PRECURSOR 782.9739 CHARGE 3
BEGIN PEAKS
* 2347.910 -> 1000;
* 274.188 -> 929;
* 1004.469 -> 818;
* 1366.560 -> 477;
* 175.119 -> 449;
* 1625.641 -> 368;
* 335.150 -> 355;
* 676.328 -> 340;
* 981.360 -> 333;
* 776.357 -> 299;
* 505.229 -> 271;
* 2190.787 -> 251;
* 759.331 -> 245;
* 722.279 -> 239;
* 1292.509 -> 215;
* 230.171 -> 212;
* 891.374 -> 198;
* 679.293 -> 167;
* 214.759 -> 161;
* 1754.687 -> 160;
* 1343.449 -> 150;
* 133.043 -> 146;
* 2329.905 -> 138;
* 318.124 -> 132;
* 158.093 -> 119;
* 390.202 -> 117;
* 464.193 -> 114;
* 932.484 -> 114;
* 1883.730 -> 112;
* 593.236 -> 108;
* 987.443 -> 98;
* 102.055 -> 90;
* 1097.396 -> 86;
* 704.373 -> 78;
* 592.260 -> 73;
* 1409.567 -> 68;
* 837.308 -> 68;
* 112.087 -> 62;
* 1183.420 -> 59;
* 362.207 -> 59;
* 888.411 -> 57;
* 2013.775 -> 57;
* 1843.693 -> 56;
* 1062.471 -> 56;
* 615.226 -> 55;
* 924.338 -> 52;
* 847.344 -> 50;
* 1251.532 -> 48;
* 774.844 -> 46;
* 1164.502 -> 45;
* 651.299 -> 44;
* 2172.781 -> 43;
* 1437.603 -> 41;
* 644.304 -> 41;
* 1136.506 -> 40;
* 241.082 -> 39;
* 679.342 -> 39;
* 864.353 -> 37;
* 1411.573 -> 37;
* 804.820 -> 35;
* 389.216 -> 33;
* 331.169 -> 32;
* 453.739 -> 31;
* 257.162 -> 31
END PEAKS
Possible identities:
- (+229.16)-C(+57.02)DRDLDC(+57.02)SDGSDEEEC(+57.02)R | high, 99%
PTMs: a TMT 6/10/11-plex tag on the N-terminus, carbamidomethylation on C1, carbamidomethylation on C7 and carbamidomethylation on C16
Monoisotopic mass: 2345.8997 Da
Precursor mass error: +0.1 ppm
Matched intensity: 56%
Bonds covered: 15 of 16
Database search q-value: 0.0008
Organism: Homo sapiens
Annotated peaks: 175.119 y(1)+ | 335.150 y(2)+ | 464.193 y(3)+ | 593.236 y(4)+ | 722.279 y(5)+ | 837.308 y(6)+ | 924.338 y(7)+ | 981.360 y(8)+ | 1183.420 y(10)+ | 1343.449 y(11)+ | 390.202 b(1)+ | 505.229 b(2)+ | 331.169 b(3)++ | 776.357 b(4)+ | 1004.469 b(6)+ | 1164.502 b(7)+ | 1251.532 b(8)+ | 1366.560 b(9)+ | 1625.641 b(12)+ | 1754.687 b(13)+ | 1883.730 b(14)+ | 158.093 y(1)-NH3+ | 318.124 y(2)-NH3+ | 644.304 b(3)-NH3+ | 759.331 b(4)-NH3+ | 987.443 b(6)-NH3+ | 362.207 a(1)+ | 1136.506 a(7)+ | 102.055 imm E | 112.087 imm R-NH3 | 133.043 imm C(cam) | 230.171 intact tag

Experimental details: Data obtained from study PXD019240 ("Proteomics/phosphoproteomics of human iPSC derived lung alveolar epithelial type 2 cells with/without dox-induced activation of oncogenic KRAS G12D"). Derived from Homo sapiens. Recorded for this sample: strain: iPSC line with NKX2-1 GFP and SFTPC tdTomato reporters; material: iPSC-derived alveolar epithelial type 2 cells; genotype: doxycycline-inducible KRAS G12D in AAVS1; extract: whole proteome; tmt mix: doxycycline vs vehicle. Protease: trypsin. What were the spectra measured on? Q Exactive HF-X. The peak lists were processed by MaxQuant, which moves fragments of known charge to their 1+ m/z.